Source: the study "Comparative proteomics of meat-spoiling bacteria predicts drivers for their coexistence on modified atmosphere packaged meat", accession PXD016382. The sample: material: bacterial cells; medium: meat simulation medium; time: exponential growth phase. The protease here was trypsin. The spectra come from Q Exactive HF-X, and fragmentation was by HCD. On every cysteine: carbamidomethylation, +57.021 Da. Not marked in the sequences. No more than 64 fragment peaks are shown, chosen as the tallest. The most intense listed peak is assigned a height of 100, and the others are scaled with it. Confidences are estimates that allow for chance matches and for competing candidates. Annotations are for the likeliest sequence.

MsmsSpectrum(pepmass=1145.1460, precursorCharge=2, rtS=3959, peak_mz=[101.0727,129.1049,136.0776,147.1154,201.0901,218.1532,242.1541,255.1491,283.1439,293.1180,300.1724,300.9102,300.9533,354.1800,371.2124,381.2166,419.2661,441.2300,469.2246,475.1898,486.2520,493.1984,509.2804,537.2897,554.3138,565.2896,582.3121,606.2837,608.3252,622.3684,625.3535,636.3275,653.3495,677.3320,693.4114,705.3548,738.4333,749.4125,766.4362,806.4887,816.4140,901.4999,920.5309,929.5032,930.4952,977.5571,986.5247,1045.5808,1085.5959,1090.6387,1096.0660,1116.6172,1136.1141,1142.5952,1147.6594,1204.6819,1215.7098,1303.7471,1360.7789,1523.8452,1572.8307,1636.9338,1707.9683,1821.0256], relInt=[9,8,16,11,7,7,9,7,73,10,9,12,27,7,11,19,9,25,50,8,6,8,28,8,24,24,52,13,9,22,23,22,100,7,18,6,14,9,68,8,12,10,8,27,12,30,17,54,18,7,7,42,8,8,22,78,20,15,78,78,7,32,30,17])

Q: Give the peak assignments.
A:
ion	m/z
b6	653.3495
y14	1360.7789
y15	1523.8452
y12	1204.6819
b3	283.1439
b7	766.4362
b5	582.3121
b4	469.2246
y16	1636.9338
y9	977.5571
y17	1707.9683
y4	509.2804
b8	929.5032
a4	441.2300
a5	554.3138
b5-NH3	565.2896
a6	625.3535
y5	622.3684
b6-NH3	636.3275
y11	1147.6594
y3	381.2166
y6	693.4114
b10	1085.5959
b9	986.5247
imm(Y)	136.0776
y13	1303.7471
y1	147.1154
internal WLA	371.2124
internal WL	300.1724
b7-NH3	749.4125
internal LQ	242.1541
imm(Q)	101.0727
y8	920.5309
y7	806.4887
y1-H2O	129.1049
y10	1090.6387
a3	255.1491
y2	218.1532

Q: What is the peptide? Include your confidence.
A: {"PGQWLAIYGVGGLGNLALQYAK": "99%"}